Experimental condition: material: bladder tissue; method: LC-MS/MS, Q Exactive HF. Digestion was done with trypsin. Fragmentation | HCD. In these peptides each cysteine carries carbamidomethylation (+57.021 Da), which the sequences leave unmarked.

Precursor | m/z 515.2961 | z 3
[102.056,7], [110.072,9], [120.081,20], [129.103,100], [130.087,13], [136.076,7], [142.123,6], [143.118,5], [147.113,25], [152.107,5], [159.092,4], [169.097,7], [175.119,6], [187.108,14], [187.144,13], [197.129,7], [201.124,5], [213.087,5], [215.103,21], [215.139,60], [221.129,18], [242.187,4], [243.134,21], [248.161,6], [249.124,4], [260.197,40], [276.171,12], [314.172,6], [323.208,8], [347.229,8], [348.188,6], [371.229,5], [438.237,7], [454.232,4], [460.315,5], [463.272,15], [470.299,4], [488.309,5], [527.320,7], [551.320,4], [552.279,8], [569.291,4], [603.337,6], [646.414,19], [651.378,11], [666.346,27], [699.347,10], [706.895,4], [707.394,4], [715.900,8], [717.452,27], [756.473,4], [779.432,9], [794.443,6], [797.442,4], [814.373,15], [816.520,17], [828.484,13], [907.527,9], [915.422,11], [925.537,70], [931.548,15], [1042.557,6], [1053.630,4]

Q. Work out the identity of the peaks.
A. 102.06 -> imm. E | 120.08 -> imm. F | 129.10 -> y1-H2O | 130.09 -> y1-NH3 | 147.11 -> y1 | 215.14 -> a2 | 221.13 -> internal TF-CO | 242.19 -> y2-H2O | 243.13 -> b2 | 249.12 -> internal TF | 260.20 -> y2 | 276.17 -> internal FK | 323.21 -> internal KPP | 438.24 -> internal PPKD | 463.27 -> y8++ | 470.30 -> y4-H2O | 488.31 -> y4 | 527.32 -> y9++ | 551.32 -> internal PPKDI | 569.29 -> internal PKDID | 603.34 -> y5 | 651.38 -> y11++ | 666.35 -> internal PPKDID | 706.90 -> y12-H2O++ | 707.39 -> y12-H2O++ 13C | 715.90 -> y12++ | 828.48 -> y7 | 907.53 -> y8-H2O | 925.54 -> y8 | 1053.63 -> y9

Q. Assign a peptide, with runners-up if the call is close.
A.
  LETFKPPKDIDLK | very high, 99%

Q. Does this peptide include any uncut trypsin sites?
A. 1 skipped, after K8.

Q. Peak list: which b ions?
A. b2.